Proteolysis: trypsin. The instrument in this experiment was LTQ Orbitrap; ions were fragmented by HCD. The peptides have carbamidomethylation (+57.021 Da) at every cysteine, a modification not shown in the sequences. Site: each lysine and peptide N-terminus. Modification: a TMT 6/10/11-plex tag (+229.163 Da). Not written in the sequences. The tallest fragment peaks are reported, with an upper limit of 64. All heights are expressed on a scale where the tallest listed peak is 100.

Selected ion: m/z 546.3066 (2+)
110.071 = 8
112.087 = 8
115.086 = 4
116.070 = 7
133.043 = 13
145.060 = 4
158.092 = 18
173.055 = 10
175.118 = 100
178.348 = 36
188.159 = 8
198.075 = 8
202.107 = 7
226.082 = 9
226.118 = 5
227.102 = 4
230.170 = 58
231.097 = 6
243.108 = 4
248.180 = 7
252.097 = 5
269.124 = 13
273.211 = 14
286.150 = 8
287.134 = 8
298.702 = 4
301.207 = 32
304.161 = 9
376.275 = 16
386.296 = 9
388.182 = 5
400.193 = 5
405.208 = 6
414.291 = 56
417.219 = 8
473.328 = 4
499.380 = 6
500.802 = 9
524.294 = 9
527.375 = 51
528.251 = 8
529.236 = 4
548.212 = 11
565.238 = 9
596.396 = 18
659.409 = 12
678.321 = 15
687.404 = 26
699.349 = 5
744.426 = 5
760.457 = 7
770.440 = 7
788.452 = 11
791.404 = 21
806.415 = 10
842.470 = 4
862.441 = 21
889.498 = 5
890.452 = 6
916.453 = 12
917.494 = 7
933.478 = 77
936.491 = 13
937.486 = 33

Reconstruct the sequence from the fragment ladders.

Since the precursor at m/z 546.3066 has charge 2+, its neutral mass is 1090.599 Da.

y ladder from the C-terminus, baseline water + proton = 19.018:
y1 175.118: +156.100 = R
y2 304.161: +129.043 = E
y3 405.208: +101.047 = T
y4 565.238: +160.030 = C(+57.02)
y5 678.321: +113.083 = L/I
y6 791.404: +113.083 = L/I
From the final y ion to the whole peptide (MH+): 300.20 = A with the terminal +229.16

Stepping through the b ions from the N-terminus, beginning from a proton (1.007):
b1 301.207: +300.200 = A with the terminal +229.16
b2 414.291: +113.084 = L/I
b3 527.375: +113.084 = L/I
b4 687.404: +160.029 = C(+57.02)
b5 788.452: +101.048 = T
b6 917.494: +129.042 = E
The whole peptide (MH+ - H2O) lies 156.10 above the last b ion, matching R

matched_peptide = ALLCTER; calculated_mass = 1090.601 Da. These steps cannot tell L from I.

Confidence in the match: confident, 99%
Assigned peaks: y1 = 175.118; intact tag = 230.170; b2 = 414.291; b3 = 527.375; b1 = 301.207; b4 = 687.404; y6 = 791.404; y1-NH3 = 158.092; y5 = 678.321; a1 = 273.211; imm C(cam) = 133.043; a4 = 659.409; b5 = 788.452; y4-NH3 = 548.212; y4 = 565.238; a2 = 386.296; y2 = 304.161; imm R-NH3 = 112.087; y2-H2O = 286.150; y2-NH3 = 287.134; b5-H2O = 770.440; a5 = 760.457; b6 = 917.494; a3 = 499.380; int TE = 231.097; y3 = 405.208; a6 = 889.498; y3-NH3 = 388.182